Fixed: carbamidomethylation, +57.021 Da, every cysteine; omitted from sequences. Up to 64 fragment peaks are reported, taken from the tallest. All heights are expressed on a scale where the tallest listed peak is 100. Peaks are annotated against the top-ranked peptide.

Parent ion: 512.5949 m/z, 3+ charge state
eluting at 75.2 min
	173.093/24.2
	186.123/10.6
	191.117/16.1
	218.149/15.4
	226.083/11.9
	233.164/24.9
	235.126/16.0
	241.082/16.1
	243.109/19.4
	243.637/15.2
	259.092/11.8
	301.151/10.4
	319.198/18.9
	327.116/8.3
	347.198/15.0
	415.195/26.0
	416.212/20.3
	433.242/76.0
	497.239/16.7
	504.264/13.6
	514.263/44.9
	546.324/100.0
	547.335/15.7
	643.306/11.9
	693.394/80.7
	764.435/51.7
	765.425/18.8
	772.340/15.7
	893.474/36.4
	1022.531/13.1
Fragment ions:
218.15	y2 +AK
319.20	y3 +T
433.24	y4 +N
546.32	y5 +I
693.39	y6 +F
347.20	y6++
764.44	y7 +A
893.47	y8 +E
173.09	b2 +TA
301.15	b3 +Q
415.20	b4 +N
514.26	b5 +V
643.31	b6 +E
772.34	b7 +E
416.21	y4-NH3
497.24	b5-NH3
241.08	int(EE-H2O)
243.11	int(QN)
259.09	int(EE)
ID: TAQNVEEAFINTAK, 0.99
Mods: none; Calculated monoisotopic mass: 1534.7627 Da; Mass error: +0.1 ppm; Bond coverage: 11 of 13; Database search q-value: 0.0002

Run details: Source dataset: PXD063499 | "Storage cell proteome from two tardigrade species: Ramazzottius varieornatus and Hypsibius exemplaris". Species listed for the study: Ramazzottius varieornatus and Hypsibius exemplaris. The digestion used trypsin. Which instrument and fragmentation? Orbitrap Exploris 480 and HCD.